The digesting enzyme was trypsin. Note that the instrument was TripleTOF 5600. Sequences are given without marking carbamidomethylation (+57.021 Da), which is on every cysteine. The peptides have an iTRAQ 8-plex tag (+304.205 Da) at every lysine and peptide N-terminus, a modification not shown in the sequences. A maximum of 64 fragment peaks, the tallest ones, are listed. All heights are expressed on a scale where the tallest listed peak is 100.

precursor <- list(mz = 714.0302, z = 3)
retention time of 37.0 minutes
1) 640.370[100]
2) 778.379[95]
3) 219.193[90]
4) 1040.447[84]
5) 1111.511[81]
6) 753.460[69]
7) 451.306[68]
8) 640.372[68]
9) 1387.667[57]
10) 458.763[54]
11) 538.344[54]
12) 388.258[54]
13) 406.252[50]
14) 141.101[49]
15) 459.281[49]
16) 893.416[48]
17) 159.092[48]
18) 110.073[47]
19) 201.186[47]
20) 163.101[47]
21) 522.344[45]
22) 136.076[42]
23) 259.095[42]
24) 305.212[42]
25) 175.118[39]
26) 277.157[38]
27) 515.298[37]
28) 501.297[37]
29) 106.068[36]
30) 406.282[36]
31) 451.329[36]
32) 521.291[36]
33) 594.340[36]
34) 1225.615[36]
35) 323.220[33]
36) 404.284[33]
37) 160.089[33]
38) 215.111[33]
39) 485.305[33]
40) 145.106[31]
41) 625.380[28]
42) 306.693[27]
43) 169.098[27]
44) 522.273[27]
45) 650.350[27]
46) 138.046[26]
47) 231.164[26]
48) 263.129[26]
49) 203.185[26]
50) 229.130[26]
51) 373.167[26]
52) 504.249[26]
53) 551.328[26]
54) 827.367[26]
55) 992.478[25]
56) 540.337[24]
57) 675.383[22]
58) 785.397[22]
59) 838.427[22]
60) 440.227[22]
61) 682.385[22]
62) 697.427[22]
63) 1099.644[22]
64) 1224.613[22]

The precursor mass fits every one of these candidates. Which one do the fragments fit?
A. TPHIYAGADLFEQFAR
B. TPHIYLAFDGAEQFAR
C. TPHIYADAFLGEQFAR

B, which is TPHIYLAFDGAEQFAR. Matching the b and y ions to the spectrum gives 7 for A, 11 for B and 7 for C.

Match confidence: firm, 99%
Peak identities: 110.073 -> Imm-H | 136.076 -> Imm-Y | 175.118 -> y1 | 229.130 -> y2-NH3 | 305.212 -> cleaved tag | 458.763 -> b5^2 | 485.305 -> b2-H2O | 504.249 -> y4-NH3 | 515.298 -> b6^2 | 521.291 -> y4 | 640.372 -> b3 | 753.460 -> b4 | 778.379 -> y7 | 893.416 -> y8 | 1111.511 -> y10 | 1224.613 -> y11 | 1387.667 -> y12